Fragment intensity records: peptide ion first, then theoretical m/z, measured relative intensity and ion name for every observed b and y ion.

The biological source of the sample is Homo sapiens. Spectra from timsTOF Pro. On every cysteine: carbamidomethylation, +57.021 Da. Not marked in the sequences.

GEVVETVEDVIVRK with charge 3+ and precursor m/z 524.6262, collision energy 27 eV
    286.140 / 4041 b3
    303.214 / 3000 y2
    385.208 / 1042 b4
    402.282 / 3916 y3
    429.756 / 8208 y7^2+
    479.290 / 3459 y8^2+
    515.366 / 9668 y4
    529.814 / 6499 y9^2+
    594.335 / 9458 y10^2+
    614.435 / 6748 y5
    615.298 / 2291 b6
    643.869 / 8042 y11^2+
    693.404 / 7373 y12^2+
    714.367 / 2250 b7
    729.462 / 7627 y6
    843.409 / 3000 b8
    858.504 / 10000 y7
    957.573 / 4500 y8
    1057.505 / 2375 b10
    1058.620 / 2500 y9
    1187.663 / 417 y10
    1286.731 / 2749 y11

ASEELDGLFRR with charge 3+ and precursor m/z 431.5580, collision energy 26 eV
    438.756 / 5581 y7^2+
    503.277 / 10000 y8^2+
    567.799 / 3252 y9^2+
    611.315 / 6553 y10^2+
    763.421 / 486 y6
    815.378 / 4465 b8
    876.505 / 2330 y7

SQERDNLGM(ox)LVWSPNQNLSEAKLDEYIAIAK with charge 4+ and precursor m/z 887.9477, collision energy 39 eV
    331.234 / 5498 y3
    402.271 / 6499 y4
    450.712 / 10000 b8^2+
    524.230 / 9141 b9^2+
    580.772 / 6431 b10^2+
    630.306 / 6714 b11^2+
    678.419 / 643 y6
    723.346 / 2930 b12^2+
    730.311 / 7144 b6
    766.862 / 7715 b13^2+
    807.461 / 3286 y7
    843.396 / 7998 b7
    900.417 / 4856 b8
    922.488 / 4644 y8
    936.439 / 4143 b16^2+
    960.507 / 3000 y17^2+
    1009.034 / 3428 y18^2+
    1035.572 / 3428 y9
    1047.452 / 7212 b9
    1052.550 / 5142 y19^2+
    1145.589 / 6499 y20^2+
    1259.605 / 3215 b11

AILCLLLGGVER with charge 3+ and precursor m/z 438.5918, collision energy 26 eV
    403.230 / 9424 y3
    460.251 / 6348 y4
    517.273 / 10000 y5
    571.327 / 3076 b5
    630.357 / 4424 y6
    684.411 / 4326 b6

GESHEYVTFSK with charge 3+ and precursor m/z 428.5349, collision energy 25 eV
    241.634 / 8105 y4^2+
    381.213 / 7261 y3
    411.162 / 8843 b4
    482.261 / 5054 y4
    540.205 / 10000 b5
    549.267 / 7686 y9^2+
    581.329 / 7051 y5
    744.393 / 5156 y6
    802.337 / 2316 b7
    873.435 / 4946 y7

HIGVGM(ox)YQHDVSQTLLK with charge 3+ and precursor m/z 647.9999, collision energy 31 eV
    251.150 / 8140 b2
    308.172 / 5503 b3
    464.262 / 2869 b5
    520.790 / 6436 y9^2+
    611.297 / 5737 b6
    627.290 / 10000 b11^2+
    670.806 / 3953 b12^2+
    774.360 / 4729 b7
    785.359 / 6899 b14^2+
    788.488 / 3721 y7
    846.425 / 7363 y15^2+
    902.419 / 3411 b8
    902.967 / 5815 y16^2+
    903.515 / 4419 y8
    1040.573 / 2947 y9

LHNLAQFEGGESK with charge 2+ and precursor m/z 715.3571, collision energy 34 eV
    251.150 / 5972 b2
    365.193 / 3884 b3
    420.209 / 720 y4
    477.230 / 3525 y5
    549.314 / 3452 b5
    606.273 / 4749 y6
    677.373 / 10000 b6
    753.341 / 5684 y7
    824.441 / 5254 b7
    881.400 / 4246 y8
    952.437 / 5610 y9
    953.484 / 2158 b8
    1065.521 / 5034 y10
    1179.564 / 4172 y11

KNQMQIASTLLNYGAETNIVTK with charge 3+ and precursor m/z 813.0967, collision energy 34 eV
    243.145 / 3311 b2
    248.160 / 4507 y2
    315.655 / 8311 b5^2+
    347.229 / 7534 y3
    372.197 / 5986 b6^2+
    407.716 / 6831 b7^2+
    451.232 / 7114 b8^2+
    460.313 / 6270 y4
    501.755 / 7534 b9^2+
    502.244 / 4155 b4
    548.288 / 1620 y10^2+
    558.298 / 6055 b10^2+
    574.356 / 5635 y5
    605.309 / 5352 y11^2+
    614.840 / 6338 b11^2+
    630.303 / 6055 b5
    661.851 / 8730 y12^2+
    671.861 / 9575 b12^2+
    675.404 / 5210 y6
    743.387 / 6548 b6
    753.393 / 10000 b13^2+
    768.917 / 5776 y14^2+
    781.903 / 5913 b14^2+
    804.446 / 4155 y7
    812.433 / 8730 y15^2+
    814.424 / 5776 b7
    817.422 / 2465 b15^2+
    847.952 / 4297 y16^2+
    875.483 / 4155 y8
    901.456 / 5845 b8
    932.505 / 9717 y9
    1002.504 / 2253 b9
    1046.031 / 6128 b19^2+
    1095.565 / 6831 b20^2+
    1095.568 / 1549 y10
    1115.588 / 3662 b10
    1209.611 / 2817 y11
    1228.672 / 4014 b11
    1322.695 / 6479 y12
    1342.715 / 2817 b12

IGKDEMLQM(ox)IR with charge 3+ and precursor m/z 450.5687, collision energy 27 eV
    414.235 / 6626 b4
    435.238 / 7124 y3
    543.277 / 7939 b5
    563.297 / 4751 y4
    588.294 / 2125 b10^2+
    674.318 / 10000 b6
    676.381 / 9502 y5
    787.402 / 2625 b7
    807.422 / 2688 y6
    936.464 / 1937 y7
    1051.491 / 3374 y8

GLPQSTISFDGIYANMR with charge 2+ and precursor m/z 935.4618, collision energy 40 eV
    268.166 / 2974 b3
    306.159 / 2490 y2
    396.224 / 5132 b4
    420.202 / 4238 y3
    483.256 / 3420 b5
    491.239 / 5913 y4
    584.304 / 3643 b6
    654.303 / 10000 y5
    697.388 / 5391 b7
    767.387 / 1263 y6
    784.420 / 2416 b8
    824.408 / 7065 y7
    931.488 / 1970 b9
    939.435 / 3643 y8
    1046.515 / 1599 b10
    1086.504 / 3420 y9
    1173.536 / 7358 y10
    1216.621 / 1152 b12
    1286.620 / 3271 y11
    1387.667 / 1301 y12
    1474.699 / 2825 y13